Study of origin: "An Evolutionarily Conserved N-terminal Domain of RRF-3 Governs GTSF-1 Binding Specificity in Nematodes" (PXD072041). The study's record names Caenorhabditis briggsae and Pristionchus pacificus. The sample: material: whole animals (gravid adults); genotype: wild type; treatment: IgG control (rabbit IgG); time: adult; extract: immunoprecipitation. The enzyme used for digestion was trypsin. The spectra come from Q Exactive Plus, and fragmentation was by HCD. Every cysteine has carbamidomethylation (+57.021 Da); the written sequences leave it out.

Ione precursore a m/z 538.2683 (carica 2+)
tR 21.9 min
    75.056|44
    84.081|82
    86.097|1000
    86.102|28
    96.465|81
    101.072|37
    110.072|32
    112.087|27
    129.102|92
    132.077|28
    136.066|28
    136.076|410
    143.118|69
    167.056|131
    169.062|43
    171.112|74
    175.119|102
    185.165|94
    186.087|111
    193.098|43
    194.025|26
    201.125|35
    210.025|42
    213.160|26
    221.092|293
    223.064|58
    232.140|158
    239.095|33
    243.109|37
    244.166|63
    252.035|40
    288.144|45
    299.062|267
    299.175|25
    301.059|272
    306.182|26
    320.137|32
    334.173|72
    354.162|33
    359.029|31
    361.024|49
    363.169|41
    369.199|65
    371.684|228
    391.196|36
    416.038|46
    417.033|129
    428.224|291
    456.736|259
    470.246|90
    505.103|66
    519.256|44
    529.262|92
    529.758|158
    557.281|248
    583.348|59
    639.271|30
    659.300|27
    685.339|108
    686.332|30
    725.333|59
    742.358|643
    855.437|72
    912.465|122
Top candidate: YGIGQSTHGR [99%]
PTMs: none
Elemental formula: C45H70N16O15
Calculated mass: 1074.5207 Da
Precursor mass error: +1.3 ppm
Bond coverage: 9 of 9
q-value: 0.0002
Protein: Lam-3 (WBGene00109058, A0A2A6BM23)
Location: 2599-2608
Order not shown by the fragments: none
Peak labels: {"immonium L/I": 86.097, "immonium Q": 101.072, "immonium H": 110.072, "immonium R-17": 112.087, "immonium Y": 136.076, "int(GI-28)": 143.118, "int(GI)": 171.112, "y1": 175.119, "int(GQ)": 186.087, "a2": 193.098, "b2": 221.092, "y2": 232.140, "a3": 306.182, "b3": 334.173, "y7-17^2": 363.169, "y3": 369.199, "y7^2": 371.684, "b4": 391.196, "y8^2": 428.224, "y9^2": 456.736, "y4": 470.246, "b5": 519.256, "precursor-18^2": 529.262, "precursor-17^2": 529.758, "y5": 557.281, "y6": 685.339, "y7-17": 725.333, "y7": 742.358, "y8": 855.437, "y9": 912.465}